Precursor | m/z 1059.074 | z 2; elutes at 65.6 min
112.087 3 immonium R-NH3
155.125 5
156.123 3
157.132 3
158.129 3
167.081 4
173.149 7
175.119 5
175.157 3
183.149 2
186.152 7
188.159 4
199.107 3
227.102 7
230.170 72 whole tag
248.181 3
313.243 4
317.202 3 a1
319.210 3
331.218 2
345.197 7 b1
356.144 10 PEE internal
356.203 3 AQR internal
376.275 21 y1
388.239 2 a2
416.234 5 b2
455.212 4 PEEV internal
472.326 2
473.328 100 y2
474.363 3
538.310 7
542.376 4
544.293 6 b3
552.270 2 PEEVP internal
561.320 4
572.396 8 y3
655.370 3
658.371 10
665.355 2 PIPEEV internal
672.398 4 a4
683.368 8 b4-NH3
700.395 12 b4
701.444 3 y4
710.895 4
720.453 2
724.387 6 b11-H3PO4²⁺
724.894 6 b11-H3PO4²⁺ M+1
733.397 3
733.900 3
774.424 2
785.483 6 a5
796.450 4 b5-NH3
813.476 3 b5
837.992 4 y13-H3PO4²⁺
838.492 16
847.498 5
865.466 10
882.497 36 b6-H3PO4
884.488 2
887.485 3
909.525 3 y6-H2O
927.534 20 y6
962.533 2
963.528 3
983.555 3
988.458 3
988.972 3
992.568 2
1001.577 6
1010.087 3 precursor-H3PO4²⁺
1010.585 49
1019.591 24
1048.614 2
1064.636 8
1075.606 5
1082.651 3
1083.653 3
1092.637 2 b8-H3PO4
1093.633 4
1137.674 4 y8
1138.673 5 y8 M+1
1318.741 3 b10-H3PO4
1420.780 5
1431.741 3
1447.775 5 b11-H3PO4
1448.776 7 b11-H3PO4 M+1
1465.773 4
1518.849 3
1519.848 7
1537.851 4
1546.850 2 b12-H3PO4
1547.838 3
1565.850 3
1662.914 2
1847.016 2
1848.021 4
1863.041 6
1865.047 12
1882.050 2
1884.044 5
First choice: [+229.1629]-DAQRLS[+79.9663]PIPEEVPK[+229.1629]
Confidence in the match: firm
Theoretical neutral mass: 2116.1335 Da
Share of listed intensity explained: 54%
Species: Homo sapiens
Observed mass: 2116.133 Da
Residues the ladder does not order: P7-I8, P9-E10

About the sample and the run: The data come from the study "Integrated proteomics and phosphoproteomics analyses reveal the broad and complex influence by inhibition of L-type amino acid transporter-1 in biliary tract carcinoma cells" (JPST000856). The material is from Homo sapiens. Protease used: trypsin. Instrument = Q Exactive.